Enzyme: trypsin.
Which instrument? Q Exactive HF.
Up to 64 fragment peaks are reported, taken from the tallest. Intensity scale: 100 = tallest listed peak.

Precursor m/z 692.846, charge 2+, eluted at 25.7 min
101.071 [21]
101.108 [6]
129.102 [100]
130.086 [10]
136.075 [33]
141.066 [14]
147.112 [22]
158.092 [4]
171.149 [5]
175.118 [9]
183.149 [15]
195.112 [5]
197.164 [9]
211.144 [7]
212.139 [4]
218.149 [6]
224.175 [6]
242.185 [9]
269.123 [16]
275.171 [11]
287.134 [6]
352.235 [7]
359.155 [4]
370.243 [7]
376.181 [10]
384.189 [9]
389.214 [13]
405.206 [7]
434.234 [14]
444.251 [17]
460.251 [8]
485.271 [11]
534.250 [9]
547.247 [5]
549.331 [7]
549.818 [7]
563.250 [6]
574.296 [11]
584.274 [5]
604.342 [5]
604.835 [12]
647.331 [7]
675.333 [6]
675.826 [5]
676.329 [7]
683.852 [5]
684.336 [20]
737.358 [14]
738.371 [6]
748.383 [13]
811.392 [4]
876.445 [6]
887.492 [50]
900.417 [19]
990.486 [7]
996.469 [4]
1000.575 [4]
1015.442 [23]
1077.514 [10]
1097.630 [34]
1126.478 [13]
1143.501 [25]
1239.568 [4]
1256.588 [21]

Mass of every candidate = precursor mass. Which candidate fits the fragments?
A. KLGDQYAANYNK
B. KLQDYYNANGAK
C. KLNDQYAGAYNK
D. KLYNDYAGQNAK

B, KLQDYYNANGAK.

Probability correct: 0.99
Ions assigned:
101.071,immonium Q
101.108,a1
129.102,y1-H2O
130.086,y1-NH3
136.075,immonium Y
147.112,y1
218.149,y2
224.175,b2-H2O
242.185,b2
275.171,y3
352.235,b3-H2O
370.243,b3
389.214,y4
460.251,y5
485.271,b4
547.247,b9-NH3^2
563.250,y10-H2O^2
574.296,y6
584.274,b10^2
684.336,prec-NH3^2
737.358,y7
811.392,b6
900.417,y8
996.469,b8
1015.442,y9
1126.478,y10-NH3
1143.501,y10
1239.568,y11-NH3
1256.588,y11
Apparently also in the isolation window: GTQPIPLKDGTTR/2 at m/z 692.38, with y1 175.118, b3 287.134, b4 384.189, y4 434.234, y8 887.492, y9 1000.575, y10 1097.630